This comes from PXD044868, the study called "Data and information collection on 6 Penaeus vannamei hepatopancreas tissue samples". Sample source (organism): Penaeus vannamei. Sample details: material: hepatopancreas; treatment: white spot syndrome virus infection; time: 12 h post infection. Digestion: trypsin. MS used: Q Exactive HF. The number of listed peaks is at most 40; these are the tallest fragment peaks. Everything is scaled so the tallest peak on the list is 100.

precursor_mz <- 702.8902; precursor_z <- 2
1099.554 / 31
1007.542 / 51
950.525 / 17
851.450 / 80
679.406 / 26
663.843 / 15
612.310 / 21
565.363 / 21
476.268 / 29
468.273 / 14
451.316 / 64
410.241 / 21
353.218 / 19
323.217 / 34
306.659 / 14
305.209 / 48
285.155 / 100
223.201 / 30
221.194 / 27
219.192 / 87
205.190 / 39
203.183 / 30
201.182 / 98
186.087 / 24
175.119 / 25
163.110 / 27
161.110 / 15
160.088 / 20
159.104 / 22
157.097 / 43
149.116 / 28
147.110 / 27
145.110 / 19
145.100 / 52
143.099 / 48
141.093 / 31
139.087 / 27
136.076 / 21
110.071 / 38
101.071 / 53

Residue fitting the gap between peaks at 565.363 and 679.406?
Spacing 114.043 -> asparagine (N), residue mass 114.043.

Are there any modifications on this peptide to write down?
Modified: yes (an iTRAQ 8-plex tag on K11).

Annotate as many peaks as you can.
m/z 285.155: b3
m/z 851.450: y5
m/z 451.316: y1
m/z 101.071: immonium Q
m/z 1007.542: y7
m/z 157.097: b2
m/z 139.087: b2-H2O
m/z 679.406: y3
m/z 565.363: y2
m/z 950.525: y6

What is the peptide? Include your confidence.
VGQLGVGDNNK(itraq8)
Assignment confidence: secure, 99%

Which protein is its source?
Uncharacterized protein (C7M84_001922, A0A423TSC7), residues 70 to 80 (not unique: other genes encoding it, 1).

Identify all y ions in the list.
y1, y2, y3, y5, y6 and y7.

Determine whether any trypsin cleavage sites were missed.
Count: 0.